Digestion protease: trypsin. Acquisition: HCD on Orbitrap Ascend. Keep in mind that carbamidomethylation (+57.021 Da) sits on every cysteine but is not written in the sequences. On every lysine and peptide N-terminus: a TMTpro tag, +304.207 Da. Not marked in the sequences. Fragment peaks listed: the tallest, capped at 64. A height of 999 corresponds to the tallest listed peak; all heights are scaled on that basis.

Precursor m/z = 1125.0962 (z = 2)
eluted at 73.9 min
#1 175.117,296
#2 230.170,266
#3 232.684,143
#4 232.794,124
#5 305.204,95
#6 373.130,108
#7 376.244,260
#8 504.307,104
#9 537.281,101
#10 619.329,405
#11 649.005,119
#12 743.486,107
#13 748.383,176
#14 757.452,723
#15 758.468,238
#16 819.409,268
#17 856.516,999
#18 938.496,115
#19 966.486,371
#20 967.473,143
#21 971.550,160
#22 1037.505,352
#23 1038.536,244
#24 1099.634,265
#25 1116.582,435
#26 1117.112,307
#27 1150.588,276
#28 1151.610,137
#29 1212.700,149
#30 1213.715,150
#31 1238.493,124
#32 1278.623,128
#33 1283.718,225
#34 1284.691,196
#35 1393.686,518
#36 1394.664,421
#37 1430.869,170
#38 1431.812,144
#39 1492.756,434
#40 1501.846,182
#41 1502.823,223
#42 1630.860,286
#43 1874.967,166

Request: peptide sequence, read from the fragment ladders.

The precursor, m/z 1125.0962 with charge state 2+, has neutral mass 2248.178 Da.

Take water plus a proton (19.018) as the start and read the y series from the C-terminus:
y1 175.117: +156.099 = R
y(n) 757.452: +582.335 = residues left unassigned
y(n) 856.516: +99.064 = V
y(n) 971.550: +115.034 = D
y(n) 1212.700: +241.150 = a gap, perhaps L/I + Q
y(n) 1283.718: +71.018 = A
y(n) 1630.860: +347.142 = residues left unassigned
From the final y ion to the full peptide (MH+): 618.33 = a gap, perhaps Q + W, after taking off the terminal +304.21

Beginning at a proton (1.007), read the b ions from the N-terminus:
b1 376.244: +375.237 = A with the terminal +304.21
b2 504.307: +128.063 = Q
b3 619.329: +115.022 = D
b4 748.383: +129.054 = E
b5 819.409: +71.026 = A
b6 966.486: +147.077 = F
b7 1037.505: +71.019 = A
b8 1150.588: +113.083 = L/I
b10 1393.686: +243.098 = a gap, perhaps D + Q, or E + N, or G + W
b11 1492.756: +99.070 = V

Given the precursor mass, the b ion at 1150.588 and the y ion at 971.550 break bonds that are 128.05 apart: Q

The steps fix AQDEAFALQDV<582.335>R, where a mass stands for residues that they leave open. L = Leu or Ile.

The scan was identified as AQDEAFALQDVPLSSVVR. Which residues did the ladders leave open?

PLSSVV accounts for the 582.335 gap (calc. 582.338).
Its calculated mass is 2248.202 Da, and the precursor gives 2248.178.

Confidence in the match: near certain
Identified fragments: 175.117 y1, 373.130 int(QDE), 376.244 b1, 504.307 b2, 619.329 b3, 748.383 b4, 757.452 y7, 819.409 b5, 856.516 y8, 966.486 b6, 971.550 y9, 1037.505 b7, 1116.582 parent-NH3^2+, 1150.588 b8, 1212.700 y11, 1283.718 y12, 1393.686 b10, 1492.756 b11, 1501.846 y14, 1630.860 y15